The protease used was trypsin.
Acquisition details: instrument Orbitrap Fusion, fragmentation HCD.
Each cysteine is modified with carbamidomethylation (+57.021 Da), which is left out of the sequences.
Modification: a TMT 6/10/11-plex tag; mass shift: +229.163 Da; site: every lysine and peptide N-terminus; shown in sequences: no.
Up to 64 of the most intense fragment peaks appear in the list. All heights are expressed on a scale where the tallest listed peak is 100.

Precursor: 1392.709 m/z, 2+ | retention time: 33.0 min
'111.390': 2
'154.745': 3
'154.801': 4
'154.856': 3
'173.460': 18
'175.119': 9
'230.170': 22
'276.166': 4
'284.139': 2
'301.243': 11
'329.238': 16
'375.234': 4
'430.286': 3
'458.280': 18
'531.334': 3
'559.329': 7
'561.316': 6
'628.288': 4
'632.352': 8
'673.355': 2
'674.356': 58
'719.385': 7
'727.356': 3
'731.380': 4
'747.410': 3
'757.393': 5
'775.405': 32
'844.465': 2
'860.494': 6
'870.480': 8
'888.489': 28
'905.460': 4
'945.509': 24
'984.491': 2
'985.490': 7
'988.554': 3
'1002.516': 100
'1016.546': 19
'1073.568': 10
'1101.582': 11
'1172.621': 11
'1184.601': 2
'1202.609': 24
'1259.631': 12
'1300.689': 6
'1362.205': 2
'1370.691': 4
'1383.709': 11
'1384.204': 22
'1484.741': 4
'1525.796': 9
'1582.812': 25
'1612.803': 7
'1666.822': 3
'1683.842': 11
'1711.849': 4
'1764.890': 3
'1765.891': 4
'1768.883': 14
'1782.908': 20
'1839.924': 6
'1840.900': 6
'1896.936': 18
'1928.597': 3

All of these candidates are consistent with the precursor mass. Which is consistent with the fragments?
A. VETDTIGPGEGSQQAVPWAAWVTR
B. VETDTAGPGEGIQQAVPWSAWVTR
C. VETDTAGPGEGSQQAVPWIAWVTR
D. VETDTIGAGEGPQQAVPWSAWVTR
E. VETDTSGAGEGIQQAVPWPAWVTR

D, i.e. VETDTIGAGEGPQQAVPWSAWVTR. Compare the matched b and y ions: 14 for A, 20 for B, 10 for C, 32 for D and 10 for E.

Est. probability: 99%
Identified fragments: [(175.119, "y(1) +R"), (276.166, "y(2) +T"), (375.234, "y(3) +V"), (561.316, "y(4) +W"), (632.352, "y(5) +A"), (719.385, "y(6) +S"), (905.460, "y(7) +W"), (1002.516, "y(8) +P"), (1101.582, "y(9) +V"), (1172.621, "y(10) +A"), (1300.689, "y(11) +Q"), (1525.796, "y(13) +PQ"), (1582.812, "y(14) +G"), (1711.849, "y(15) +E"), (1768.883, "y(16) +G"), (1839.924, "y(17) +A"), (1896.936, "y(18) +G"), (329.238, "b(1) +V"), (458.280, "b(2) +E"), (559.329, "b(3) +T"), (674.356, "b(4) +D"), (775.405, "b(5) +T"), (888.489, "b(6) +I"), (945.509, "b(7) +G"), (1016.546, "b(8) +A"), (1073.568, "b(9) +G"), (1202.609, "b(10) +E"), (1259.631, "b(11) +G"), (1484.741, "b(13) +PQ"), (1612.803, "b(14) +Q"), (1683.842, "b(15) +A"), (1782.908, "b(16) +V"), (985.490, "y(8)-NH3"), (757.393, "b(5)-H2O"), (870.480, "b(6)-H2O"), (1184.601, "b(10)-H2O"), (1666.822, "b(15)-NH3"), (1764.890, "b(16)-H2O"), (1765.891, "b(16)-NH3"), (301.243, "a(1)"), (430.286, "a(2)"), (531.334, "a(3)"), (747.410, "a(5)"), (860.494, "a(6)"), (988.554, "a(8)"), (1383.709, "prec-H2O 2+"), (1384.204, "prec-NH3 2+"), (284.139, "int PW"), (628.288, "int PWSAW"), (727.356, "int PWSAWV"), (230.170, "whole tag")]